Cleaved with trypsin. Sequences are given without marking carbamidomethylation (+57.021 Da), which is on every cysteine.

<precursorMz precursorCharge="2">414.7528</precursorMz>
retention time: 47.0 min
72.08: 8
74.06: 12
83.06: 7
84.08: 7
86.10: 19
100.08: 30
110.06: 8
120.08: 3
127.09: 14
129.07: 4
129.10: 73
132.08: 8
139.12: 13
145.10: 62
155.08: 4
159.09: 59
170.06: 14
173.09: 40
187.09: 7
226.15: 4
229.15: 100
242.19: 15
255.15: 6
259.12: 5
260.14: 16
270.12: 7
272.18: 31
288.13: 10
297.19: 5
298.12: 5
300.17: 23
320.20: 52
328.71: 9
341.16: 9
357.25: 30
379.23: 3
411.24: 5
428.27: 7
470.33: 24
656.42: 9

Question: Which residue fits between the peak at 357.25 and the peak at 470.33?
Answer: A difference of 113.08 is observed; it matches leucine or isoleucine (L/I), residue mass 113.08.

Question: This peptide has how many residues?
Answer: 7 residues in total.

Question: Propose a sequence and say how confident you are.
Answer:
1) ATWLKPL 98%

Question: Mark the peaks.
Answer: 229.15 is y2; 357.25 is y3; 470.33 is y4; 656.42 is y5; 328.71 is y5(2+); 379.23 is y6(2+); 173.09 is b2; 320.20 is y5-NH3(2+); 155.08 is b2-H2O; 341.16 is b3-H2O; 145.10 is a2; 226.15 is internal-KP; 242.19 is internal-LK; 260.14 is internal-TW-CO; 270.12 is internal-TW-H2O; 272.18 is internal-WL-CO; 288.13 is internal-TW; 300.17 is internal-WL; 428.27 is internal-WLK; 74.06 is Imm-T; 84.08 is Imm-K-NH3; 86.10 is Imm-L/I; 159.09 is Imm-W

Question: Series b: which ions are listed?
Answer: b2.

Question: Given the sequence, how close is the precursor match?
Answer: theoretical_mz=414.7525; error=+0.6 ppm.

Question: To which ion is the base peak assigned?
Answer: m/z 229.15 is assigned as y2, that is, the last 2 residues (PL), charge 1+.